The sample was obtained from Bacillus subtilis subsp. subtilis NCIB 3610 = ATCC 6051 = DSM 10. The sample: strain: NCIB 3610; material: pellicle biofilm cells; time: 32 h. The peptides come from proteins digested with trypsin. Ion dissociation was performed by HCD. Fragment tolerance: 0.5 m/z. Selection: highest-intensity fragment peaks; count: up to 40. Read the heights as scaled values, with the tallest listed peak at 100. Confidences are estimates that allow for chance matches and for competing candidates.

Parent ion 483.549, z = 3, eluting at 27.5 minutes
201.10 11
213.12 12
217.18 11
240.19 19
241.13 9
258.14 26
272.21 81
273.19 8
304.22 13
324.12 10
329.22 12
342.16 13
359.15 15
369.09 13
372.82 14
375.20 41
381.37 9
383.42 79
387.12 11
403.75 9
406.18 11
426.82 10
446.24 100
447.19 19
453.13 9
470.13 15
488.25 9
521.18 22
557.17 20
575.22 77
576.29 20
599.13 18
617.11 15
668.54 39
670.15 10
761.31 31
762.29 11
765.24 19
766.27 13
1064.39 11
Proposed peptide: ETEQEAWEAAER (99%)
Elemental formula: C60H89N17O25
Monoisotopic mass: 1447.6216 Da
From protein: Alkanesulfonate monooxygenase (ssuD, P40402)
Taxon: Bacillus subtilis
Peak identities: 304.22 = y2, 375.20 = y3, 446.24 = y4, 575.22 = y5, 761.31 = y6, 381.37 = y6++, 488.25 = b4, 617.11 = b5, 557.17 = y5-H2O, 213.12 = b2-H2O, 342.16 = b3-H2O, 470.13 = b4-H2O, 599.13 = b5-H2O, 447.19 = y4 M+1, 576.29 = y5 M+1, 762.29 = y6 M+1